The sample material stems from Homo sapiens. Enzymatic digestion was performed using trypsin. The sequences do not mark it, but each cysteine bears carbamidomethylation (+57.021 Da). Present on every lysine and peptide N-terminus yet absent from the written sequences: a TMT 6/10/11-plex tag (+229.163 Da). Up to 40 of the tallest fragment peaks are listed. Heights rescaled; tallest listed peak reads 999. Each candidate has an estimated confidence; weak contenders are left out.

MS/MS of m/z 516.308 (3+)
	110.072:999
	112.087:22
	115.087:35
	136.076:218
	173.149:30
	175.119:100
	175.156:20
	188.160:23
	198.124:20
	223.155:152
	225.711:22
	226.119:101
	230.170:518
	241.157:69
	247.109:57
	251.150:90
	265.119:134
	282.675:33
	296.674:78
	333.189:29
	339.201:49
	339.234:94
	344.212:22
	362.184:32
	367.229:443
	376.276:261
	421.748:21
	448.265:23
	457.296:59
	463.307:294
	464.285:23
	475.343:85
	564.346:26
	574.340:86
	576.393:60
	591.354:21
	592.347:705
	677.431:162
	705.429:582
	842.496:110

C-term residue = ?
It is lysine (K).

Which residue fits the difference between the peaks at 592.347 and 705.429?
The gap amounts to 113.082; the matching residue is leucine or isoleucine (L/I) at residue mass 113.084.

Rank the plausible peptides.
#1 HPQLHIESK [95%]

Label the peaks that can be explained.
immonium H at 110.072, PQ-CO internal at 198.124, y2-H2O 2+ at 223.155, PQ internal at 226.119, whole tag at 230.170, LH internal at 251.150, b3 2+ at 296.674, a1 at 339.234, b4-H2O 2+ at 344.212, b1 at 367.229, y1 at 376.276, b5 2+ at 421.748, y2 at 463.307, b2 at 464.285, a3 at 564.346, b3-H2O at 574.340, b3 at 592.347, a4 at 677.431, b4 at 705.429, b5 at 842.496